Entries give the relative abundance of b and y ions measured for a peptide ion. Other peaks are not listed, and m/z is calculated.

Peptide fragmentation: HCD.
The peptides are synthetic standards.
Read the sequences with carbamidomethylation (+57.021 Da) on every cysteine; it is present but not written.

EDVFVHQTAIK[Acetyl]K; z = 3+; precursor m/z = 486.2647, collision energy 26
147.113(12) y1
245.077(8) b2
317.218(17) y2
430.302(9) y3
434.256(59) y7++
483.790(50) y8++
501.340(13) y4
557.324(100) y9++
602.387(12) y5
606.859(27) y10++
664.372(11) y11++
730.446(18) y6
867.505(3) y7

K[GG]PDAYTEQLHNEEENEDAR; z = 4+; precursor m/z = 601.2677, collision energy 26
175.119(8) y1
246.156(52) y2
302.638(11) y5++
340.198(7) b2
345.166(4) b5++
361.183(59) y3
367.159(4) y6++
395.690(17) b6++
455.225(5) b3
460.211(7) b7++
490.226(44) y4
514.239(4) b12+++
524.241(7) b8++
526.262(58) b4
571.915(3) y14+++
604.269(85) y5
621.753(11) y10++
649.312(10) b10++
678.295(18) y11++
681.296(10) b16+++
689.325(72) b5
706.334(13) b11++
733.311(48) y6
742.324(22) y12++
743.317(4) b18+++
770.855(57) b12++
790.373(25) b6
806.845(32) y13++
835.376(100) b13++
857.369(30) y14++
862.354(7) y7
899.898(64) b14++
919.416(12) b7
956.919(21) b15++
991.396(3) y8
1047.474(4) b8
1105.439(4) y9

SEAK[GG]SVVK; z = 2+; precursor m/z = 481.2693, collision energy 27
147.113(24) y1
217.082(51) b2
246.181(9) y2
288.119(7) b3
345.250(3) y3
373.232(17) y6++
432.282(22) y4
437.753(3) y7++
530.257(5) b4
674.420(23) y5
716.357(5) b6
745.457(100) y6
815.426(9) b7
874.499(3) y7

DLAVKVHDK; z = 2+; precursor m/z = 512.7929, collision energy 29
147.113(36) y1
229.118(98) b2
262.140(25) y2
300.155(73) b3
313.685(3) y5++
363.219(15) y6++
382.227(3) b7++
398.737(87) y7++
399.199(16) y3
439.740(10) b8++
455.279(46) y8++
498.267(40) y4
527.319(2) b5
626.362(76) y5
725.430(58) y6
763.446(14) b7
796.468(100) y7
878.473(19) b8

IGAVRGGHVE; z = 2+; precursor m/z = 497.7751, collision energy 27
148.060(8) y1
171.113(6) b2
242.150(3) b3
247.129(28) y2
374.714(100) b8++
377.204(2) y7++
384.188(2) y3
412.722(6) y8++
424.248(78) b9++
441.233(23) y9++
611.362(4) b7
654.332(4) y6
748.421(62) b8
753.400(3) y7
824.437(5) y8
881.459(19) y9